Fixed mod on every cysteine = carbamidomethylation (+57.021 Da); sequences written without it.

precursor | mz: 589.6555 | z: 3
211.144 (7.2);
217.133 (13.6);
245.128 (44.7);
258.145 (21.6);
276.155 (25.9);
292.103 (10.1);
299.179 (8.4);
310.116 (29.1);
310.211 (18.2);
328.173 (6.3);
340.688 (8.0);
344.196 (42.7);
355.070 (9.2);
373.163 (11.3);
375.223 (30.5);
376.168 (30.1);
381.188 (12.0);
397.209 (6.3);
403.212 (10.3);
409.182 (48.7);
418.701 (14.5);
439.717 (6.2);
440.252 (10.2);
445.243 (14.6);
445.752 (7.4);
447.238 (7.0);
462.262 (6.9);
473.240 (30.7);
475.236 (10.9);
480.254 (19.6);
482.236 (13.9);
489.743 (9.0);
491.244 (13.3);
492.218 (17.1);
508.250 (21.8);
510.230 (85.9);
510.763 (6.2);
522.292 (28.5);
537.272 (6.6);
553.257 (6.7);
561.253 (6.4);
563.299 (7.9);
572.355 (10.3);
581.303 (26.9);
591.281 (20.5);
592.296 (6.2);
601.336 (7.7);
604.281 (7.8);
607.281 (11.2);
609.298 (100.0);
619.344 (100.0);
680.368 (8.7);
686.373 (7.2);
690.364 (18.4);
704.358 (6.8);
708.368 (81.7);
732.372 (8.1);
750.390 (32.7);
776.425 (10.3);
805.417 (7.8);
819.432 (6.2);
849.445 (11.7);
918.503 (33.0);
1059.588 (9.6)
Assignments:
  211.14 internal PL
  217.13 internal PF-CO
  245.13 internal PF
  258.15 b3
  276.16 y2
  310.12 internal GDH
  310.21 internal VPL
  344.20 internal PFV
  375.22 y3
  376.17 internal MPF
  403.21 b8^2
  409.18 internal VGDH
  473.24 internal PFVE
  475.24 internal VMPF
  482.24 a5
  492.22 b5-H2O
  510.23 b5
  522.29 y4
  581.30 a6
  601.34 y5-H2O
  609.30 b6
  619.34 y5
  680.37 a7
  708.37 b7
  732.37 y6-H2O
  750.39 y6
  805.42 b8
  849.45 y7
  918.50 b9
  1059.59 y9
Suggested sequence: TVGDHVVPLVMPFVEK
Assignment confidence: very strong
Monoisotopic mass: 1765.9437 Da
Bonds covered: 11 of 15
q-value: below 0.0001
Order not fixed by the main ion series: T1-G3, D4-H5, E15-K16

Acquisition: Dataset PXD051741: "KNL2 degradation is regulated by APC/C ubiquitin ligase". Derived from Arabidopsis thaliana. Experimental condition: extract: IgG bead affinity purification, in-gel tryptic digest. For digestion, trypsin was used. The instrument used was maXis.